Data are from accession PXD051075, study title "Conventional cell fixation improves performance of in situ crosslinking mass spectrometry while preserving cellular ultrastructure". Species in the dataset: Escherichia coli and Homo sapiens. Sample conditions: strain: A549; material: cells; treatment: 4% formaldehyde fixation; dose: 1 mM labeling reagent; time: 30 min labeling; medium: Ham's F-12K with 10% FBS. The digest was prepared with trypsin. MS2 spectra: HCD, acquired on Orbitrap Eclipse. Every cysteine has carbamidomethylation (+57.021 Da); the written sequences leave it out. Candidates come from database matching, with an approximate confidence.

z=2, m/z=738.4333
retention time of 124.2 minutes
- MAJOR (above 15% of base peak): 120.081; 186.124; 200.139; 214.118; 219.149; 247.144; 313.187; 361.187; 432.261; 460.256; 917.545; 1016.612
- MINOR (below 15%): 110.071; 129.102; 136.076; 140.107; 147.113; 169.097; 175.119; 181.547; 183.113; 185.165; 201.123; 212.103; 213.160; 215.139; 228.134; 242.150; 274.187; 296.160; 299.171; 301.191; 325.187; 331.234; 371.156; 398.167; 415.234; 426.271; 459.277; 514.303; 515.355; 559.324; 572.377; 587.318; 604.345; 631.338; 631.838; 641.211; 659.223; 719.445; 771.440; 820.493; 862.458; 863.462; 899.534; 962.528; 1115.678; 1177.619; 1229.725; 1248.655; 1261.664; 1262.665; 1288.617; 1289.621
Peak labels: 147.113 = y1; 331.234 = y2; 515.355 = y3; 572.377 = y4; 719.445 = y5; 820.493 = y6; 917.545 = y7; 459.277 = y7 2+; 1016.612 = y8; 1115.678 = y9; 1229.725 = y10; 247.144 = b2; 361.187 = b3; 460.256 = b4; 559.324 = b5; 129.102 = y1-H2O; 899.534 = y7-H2O; 219.149 = a2; 432.261 = a4; 186.124 = int. VN-CO; 214.118 = int. VN; 242.150 = int. GK[Propionyl]; 313.187 = int. VNV; 426.271 = int. GK[Propionyl]K[Propionyl]; 587.318 = int. PTFGK[Propionyl]; 771.440 = int. PTFGK[Propionyl]K[Propionyl]; 120.081 = Imm-F
First choice: FVNVVPTFGK[Propionyl]K[Propionyl]K
Reliability: 0.90
Mods: propionylation on K10 and propionylation on K11
Chemical formula: C72H114N16O17
Share of listed intensity explained: 66%
Cleavages seen: 10 of 11
From protein: Ubiquitin-like FUBI-ribosomal protein eS30 fusion protein (FAU, P62861)
Protein positions: 116-127
Order taken from the database: F1-V2